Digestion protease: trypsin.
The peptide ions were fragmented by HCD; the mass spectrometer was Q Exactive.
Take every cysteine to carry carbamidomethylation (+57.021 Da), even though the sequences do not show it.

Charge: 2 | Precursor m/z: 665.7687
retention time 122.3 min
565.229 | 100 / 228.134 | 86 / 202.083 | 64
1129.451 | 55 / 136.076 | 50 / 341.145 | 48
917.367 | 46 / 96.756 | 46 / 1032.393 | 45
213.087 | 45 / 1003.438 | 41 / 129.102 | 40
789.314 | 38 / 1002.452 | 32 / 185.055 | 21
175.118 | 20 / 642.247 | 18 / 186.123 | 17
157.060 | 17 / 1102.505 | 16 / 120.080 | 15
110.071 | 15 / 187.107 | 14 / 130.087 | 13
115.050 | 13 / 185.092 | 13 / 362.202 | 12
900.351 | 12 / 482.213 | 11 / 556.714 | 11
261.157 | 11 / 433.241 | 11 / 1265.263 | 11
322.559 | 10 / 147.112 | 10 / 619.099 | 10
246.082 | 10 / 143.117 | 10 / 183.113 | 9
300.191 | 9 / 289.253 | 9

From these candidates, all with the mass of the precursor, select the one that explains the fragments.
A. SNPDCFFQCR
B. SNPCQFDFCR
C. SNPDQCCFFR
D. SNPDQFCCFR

SNPDQFCCFR, option D. Matched b and y ions per candidate: 6 for A, 6 for B, 7 for C and 9 for D.

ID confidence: confident
Fragment matches: 565.229: y8++, 202.083: b2, 1129.451: y8, 341.145: int PDQ, 917.367: y6, 1032.393: y7, 213.087: int PD, 789.314: y5, 185.055: b2-NH3, 175.118: y1, 642.247: y4, 120.080: imm F, 185.092: int PD-CO, 900.351: y6-NH3, 482.213: y3, 556.714: y8-NH3++